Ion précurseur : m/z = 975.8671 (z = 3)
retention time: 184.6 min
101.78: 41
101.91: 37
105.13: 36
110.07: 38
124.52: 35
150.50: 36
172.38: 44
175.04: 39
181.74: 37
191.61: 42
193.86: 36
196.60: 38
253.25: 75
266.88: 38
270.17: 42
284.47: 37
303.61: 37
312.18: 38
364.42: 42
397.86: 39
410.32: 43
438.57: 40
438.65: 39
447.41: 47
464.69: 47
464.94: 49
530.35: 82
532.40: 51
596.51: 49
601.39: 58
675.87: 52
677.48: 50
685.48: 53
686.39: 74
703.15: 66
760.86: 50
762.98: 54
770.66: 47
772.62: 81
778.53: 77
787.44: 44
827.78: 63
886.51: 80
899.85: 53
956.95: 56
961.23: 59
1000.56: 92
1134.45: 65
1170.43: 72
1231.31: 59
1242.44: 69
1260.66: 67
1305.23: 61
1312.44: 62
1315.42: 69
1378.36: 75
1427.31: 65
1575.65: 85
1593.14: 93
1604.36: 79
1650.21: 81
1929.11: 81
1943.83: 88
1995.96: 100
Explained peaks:
- y3 +GPK(tmt), 530.35
- y4 +A, 601.39
- b4, 686.39
- b5 +T, 787.44
- b6 +V, 886.51
- b7 +N, 1000.56
Putative IDs:
1. (tmt)-EVLDTVNQLLEVC(cam)SNPVNAAGPK(tmt): good, 90%
Formula: C121[13C]8H215N31[15N]2O41S | Theoretical neutral mass: 2924.5683 Da | Error: +3.8 ppm | Explained intensity: 12% | Bond coverage: 6 of 22 | Neutral mass: 2924.579 Da | Order taken from the database: E1-D4, Q8-A19, G21-K23

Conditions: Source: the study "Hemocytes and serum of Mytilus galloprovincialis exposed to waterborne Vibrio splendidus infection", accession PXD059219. Species of origin: Mytilus galloprovincialis. Hemolymph pools centrifuged into hemocytes and serum; urea/thiourea/CHAPS lysis, acetone precipitation, TCEP/IAA, trypsin digestion; TMT-10plex labelling (5 control, 5 infected), high-pH reversed-phase fractionation into 8 fractions; nanoLC-MS/MS on LTQ-Orbitrap Elite. Conditions of this sample: run type: fraction series; material: hemocytes; tmt mix: 5 control and 5 Vibrio splendidus infected pools; fraction: high pH fraction 6. The protease used was trypsin. MS used: LTQ Orbitrap Elite.